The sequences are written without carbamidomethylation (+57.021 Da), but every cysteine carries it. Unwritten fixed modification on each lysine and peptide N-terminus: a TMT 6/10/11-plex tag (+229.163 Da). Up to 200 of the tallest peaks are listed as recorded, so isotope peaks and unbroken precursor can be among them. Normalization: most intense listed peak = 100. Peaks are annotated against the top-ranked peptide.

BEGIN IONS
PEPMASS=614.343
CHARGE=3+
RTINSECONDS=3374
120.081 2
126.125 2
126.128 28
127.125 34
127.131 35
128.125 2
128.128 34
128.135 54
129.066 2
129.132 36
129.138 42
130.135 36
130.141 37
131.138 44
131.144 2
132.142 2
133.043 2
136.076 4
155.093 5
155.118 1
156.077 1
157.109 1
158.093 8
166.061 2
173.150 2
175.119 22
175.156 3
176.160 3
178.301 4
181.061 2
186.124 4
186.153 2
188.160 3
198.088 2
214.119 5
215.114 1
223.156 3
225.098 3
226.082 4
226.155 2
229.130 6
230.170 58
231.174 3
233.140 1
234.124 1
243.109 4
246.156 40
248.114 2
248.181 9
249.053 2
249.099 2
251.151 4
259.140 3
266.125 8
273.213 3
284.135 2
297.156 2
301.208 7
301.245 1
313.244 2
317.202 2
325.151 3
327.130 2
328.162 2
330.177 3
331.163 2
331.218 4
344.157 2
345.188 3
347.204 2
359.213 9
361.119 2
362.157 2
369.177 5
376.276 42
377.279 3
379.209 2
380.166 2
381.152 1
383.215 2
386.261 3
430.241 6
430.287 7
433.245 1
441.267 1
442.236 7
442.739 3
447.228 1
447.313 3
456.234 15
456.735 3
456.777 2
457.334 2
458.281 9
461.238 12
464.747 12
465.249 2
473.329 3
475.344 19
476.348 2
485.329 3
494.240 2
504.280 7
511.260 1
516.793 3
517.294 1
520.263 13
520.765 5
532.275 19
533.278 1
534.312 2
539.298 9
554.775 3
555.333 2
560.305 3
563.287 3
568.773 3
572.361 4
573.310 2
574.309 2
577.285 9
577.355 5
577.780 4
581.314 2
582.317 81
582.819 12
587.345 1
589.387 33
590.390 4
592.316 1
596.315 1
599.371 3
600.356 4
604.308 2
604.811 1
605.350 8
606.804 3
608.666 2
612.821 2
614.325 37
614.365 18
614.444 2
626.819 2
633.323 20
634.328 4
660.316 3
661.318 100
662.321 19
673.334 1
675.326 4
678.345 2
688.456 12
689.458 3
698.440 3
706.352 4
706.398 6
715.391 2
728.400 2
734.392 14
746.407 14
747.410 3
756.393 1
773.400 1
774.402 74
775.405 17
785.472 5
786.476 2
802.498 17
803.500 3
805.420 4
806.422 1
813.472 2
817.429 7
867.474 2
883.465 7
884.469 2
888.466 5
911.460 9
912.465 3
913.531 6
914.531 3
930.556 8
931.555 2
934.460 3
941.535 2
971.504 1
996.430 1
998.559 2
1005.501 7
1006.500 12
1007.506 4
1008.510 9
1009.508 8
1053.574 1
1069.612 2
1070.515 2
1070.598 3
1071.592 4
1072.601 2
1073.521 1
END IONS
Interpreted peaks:
mz,ion
376.276,y1
475.344,y2
589.387,y3
688.456,y4
802.498,y5
930.556,y6
534.312,y7 2+
301.208,b1
461.238,b2
532.275,b3
661.318,b4
774.402,b5
911.460,b6
456.234,b6 2+
520.263,b7 2+
577.285,b8 2+
626.819,b9 2+
457.334,y2-H2O
572.361,y3-NH3
785.472,y5-NH3
913.531,y6-NH3
756.393,b5-H2O
447.228,b6-H2O 2+
511.260,b7-H2O 2+
568.773,b8-NH3 2+
675.326,b10-NH3 2+
273.213,a1
433.245,a2
504.280,a3
633.323,a4
746.407,a5
883.465,a6
608.666,precursor-NH3 3+
186.124,internal-NV-CO
214.119,internal-NV
215.114,internal-QN-CO
223.156,internal-LH-CO
243.109,internal-QN
251.151,internal-LH
266.125,internal-HQ
328.162,internal-NVN
361.119,internal-CAE
379.209,internal-LHQ
380.166,internal-HQN
133.043,C(cam) immonium
230.170,cleaved tag
126.125,tag reporter
126.128,tag reporter
127.125,tag reporter
127.131,tag reporter
128.125,tag reporter
128.128,tag reporter
128.135,tag reporter
129.132,tag reporter
129.138,tag reporter
130.135,tag reporter
130.141,tag reporter
131.138,tag reporter
131.144,tag reporter
132.142,tag reporter isotope
231.174,cleaved tag isotope
377.279,y1 isotope
456.735,b6 2+ isotope
476.348,y2 isotope
520.765,b7 2+ isotope
533.278,b3 isotope
590.390,y3 isotope
634.328,a4 isotope
662.321,b4 isotope
689.458,y4 isotope
747.410,a5 isotope
775.405,b5 isotope
786.476,y5-NH3 isotope
803.500,y5 isotope
884.469,a6 isotope
912.465,b6 isotope
914.531,y6-NH3 isotope
931.555,y6 isotope
Match: ACAELHQNVNVK, probability 0.99
Modifications: only the fixed ones
Formula: C73[13C]8H135N21[15N]2O23S
Calculated mass: 1840.0031 Da
Cleavages seen: 11 of 11
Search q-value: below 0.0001
From protein: Vacuolar protein sorting-associated protein 35 (Vps35, Q9EQH3)
Species: Mus musculus
Neutral mass: 1840.007 Da
Stretches of unproven order: none

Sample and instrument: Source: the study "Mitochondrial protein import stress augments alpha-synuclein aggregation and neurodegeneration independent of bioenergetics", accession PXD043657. The sample comes from Mus musculus. Recorded for this sample: material: spinal cord, Triton X-100 insoluble fraction; extract: 0.5% Triton X-100 insoluble fraction. Enzyme: trypsin. The measurements were made on Orbitrap Fusion Lumos.